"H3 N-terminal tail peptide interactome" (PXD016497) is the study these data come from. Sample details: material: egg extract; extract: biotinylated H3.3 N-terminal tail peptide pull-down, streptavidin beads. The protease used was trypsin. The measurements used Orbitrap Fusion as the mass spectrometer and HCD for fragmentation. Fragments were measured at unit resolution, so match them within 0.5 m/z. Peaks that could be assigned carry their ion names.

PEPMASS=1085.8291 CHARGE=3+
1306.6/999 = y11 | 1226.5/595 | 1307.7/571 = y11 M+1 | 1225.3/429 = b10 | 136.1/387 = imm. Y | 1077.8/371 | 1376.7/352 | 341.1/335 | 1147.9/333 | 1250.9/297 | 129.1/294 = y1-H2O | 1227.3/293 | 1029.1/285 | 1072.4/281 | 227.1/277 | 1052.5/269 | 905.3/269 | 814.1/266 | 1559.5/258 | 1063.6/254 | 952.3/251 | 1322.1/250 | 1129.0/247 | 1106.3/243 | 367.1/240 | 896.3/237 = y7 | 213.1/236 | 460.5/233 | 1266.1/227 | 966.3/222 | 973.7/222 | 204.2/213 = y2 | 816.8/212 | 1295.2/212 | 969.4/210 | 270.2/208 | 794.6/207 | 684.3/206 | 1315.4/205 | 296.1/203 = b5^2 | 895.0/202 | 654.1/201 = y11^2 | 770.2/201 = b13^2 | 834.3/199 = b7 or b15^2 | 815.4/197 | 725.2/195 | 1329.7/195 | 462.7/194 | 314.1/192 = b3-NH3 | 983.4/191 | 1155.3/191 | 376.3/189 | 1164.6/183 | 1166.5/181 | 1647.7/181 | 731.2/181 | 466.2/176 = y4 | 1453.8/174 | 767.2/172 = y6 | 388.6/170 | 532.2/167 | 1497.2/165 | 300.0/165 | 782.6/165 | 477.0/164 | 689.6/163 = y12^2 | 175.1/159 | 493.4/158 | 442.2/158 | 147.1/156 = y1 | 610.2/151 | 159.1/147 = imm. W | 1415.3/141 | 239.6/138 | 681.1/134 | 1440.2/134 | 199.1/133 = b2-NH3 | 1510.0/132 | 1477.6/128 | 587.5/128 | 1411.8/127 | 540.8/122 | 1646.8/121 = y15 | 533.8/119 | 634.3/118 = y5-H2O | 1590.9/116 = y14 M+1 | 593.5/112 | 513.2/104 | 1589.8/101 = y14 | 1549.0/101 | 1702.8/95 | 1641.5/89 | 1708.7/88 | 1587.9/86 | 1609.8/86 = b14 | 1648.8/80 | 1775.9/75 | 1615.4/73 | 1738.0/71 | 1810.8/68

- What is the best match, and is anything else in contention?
  KSDLFQDDLYPDTAGPDAPIEAEDWFDGK
Est. probability: 99%

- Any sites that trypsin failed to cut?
  1 missed: after K1.

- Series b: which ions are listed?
  b5, b10, b13 and b14.